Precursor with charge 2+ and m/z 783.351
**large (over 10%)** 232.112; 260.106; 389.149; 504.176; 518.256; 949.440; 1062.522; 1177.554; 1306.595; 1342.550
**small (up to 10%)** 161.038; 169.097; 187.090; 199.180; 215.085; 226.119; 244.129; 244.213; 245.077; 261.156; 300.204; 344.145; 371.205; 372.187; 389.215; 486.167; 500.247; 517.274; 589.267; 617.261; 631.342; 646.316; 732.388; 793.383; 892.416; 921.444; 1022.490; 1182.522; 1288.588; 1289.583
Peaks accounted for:
ion	m/z
y2+	261.156
y3+	389.215
y4+	518.256
y5+	631.342
y6+	732.388
y7+	892.416
y8+	949.440
y9+	1062.522
y10+	1177.554
y11+	1306.595
b2+	260.106
b3+	389.149
b4+	504.176
b5+	617.261
y2-NH3+	244.129
y3-H2O+	371.205
y3-NH3+	372.187
y4-H2O+	500.247
y11-H2O+	1288.588
b4-H2O+	486.167
a2+	232.112
a5+	589.267
ED internal	245.077
VED internal	344.145
y11-H2O+ isotope	1289.583
ID: C[+57.0215]VEDIGC[+57.0215]TIEQNK (prob. 0.99)
Formula: C62H104N18O25S2
Calculated monoisotopic mass: 1564.6861 Da
Backbone bonds with an ion: 10 of 12
Protein: Gal/GalNAc lectin heavy subunit, putative (EHI_046650, C4M7A1)
Protein positions: 445-457
Species: Entamoeba histolytica
Measured neutral mass: 1564.687 Da
Residues whose order the peaks leave open: C1-V2, N12-K13

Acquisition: The biological source of the sample is Entamoeba histolytica HM-1:IMSS. Sample conditions: strain: HM-1:IMSS; material: trophozoites; genotype: HA-EhRacM overexpression; treatment: DSP crosslinking; medium: BIS medium; extract: anti-HA co-immunoprecipitation eluate. The proteins had been digested by trypsin. Instrument: Orbitrap Fusion Lumos.